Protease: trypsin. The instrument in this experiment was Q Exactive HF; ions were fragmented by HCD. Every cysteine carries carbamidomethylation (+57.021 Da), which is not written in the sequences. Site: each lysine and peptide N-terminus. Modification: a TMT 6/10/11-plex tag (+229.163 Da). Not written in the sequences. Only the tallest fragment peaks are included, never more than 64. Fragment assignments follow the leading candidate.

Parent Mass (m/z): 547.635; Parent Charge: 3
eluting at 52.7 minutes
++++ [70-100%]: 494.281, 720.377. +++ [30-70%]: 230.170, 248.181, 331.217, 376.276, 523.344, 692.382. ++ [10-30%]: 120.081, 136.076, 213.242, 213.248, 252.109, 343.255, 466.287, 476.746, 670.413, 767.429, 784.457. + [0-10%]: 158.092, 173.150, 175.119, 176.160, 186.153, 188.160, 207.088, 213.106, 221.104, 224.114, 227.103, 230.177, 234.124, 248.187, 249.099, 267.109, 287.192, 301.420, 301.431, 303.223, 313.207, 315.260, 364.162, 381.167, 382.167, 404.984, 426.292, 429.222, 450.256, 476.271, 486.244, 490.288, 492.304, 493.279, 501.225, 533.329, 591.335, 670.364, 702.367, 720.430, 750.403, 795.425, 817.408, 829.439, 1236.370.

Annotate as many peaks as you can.
376.28 -> y1, 523.34 -> y2, 670.41 -> y3, 784.46 -> y4, 331.22 -> b1, 494.28 -> b2, 591.34 -> b3, 720.38 -> b4, 429.22 -> b5(2+), 486.24 -> b6(2+), 767.43 -> y4-NH3, 476.27 -> b2-H2O, 702.37 -> b4-H2O, 303.22 -> a1, 466.29 -> a2, 692.38 -> a4, 224.11 -> internal-HN-CO, 227.10 -> internal-PE, 249.10 -> internal-EH-H2O, 252.11 -> internal-HN, 267.11 -> internal-EH, 364.16 -> internal-PEH, 120.08 -> immonium F, 136.08 -> immonium Y, 230.17 -> cleaved tag

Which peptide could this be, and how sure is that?
1. TYPEHNFFK, 99%

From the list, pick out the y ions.
y1, y2, y3 and y4.

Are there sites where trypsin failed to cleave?
None were missed.

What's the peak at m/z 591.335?
The identity of the m/z 591.335 peak is b3: the first 3 residues (TYP), charge 1+.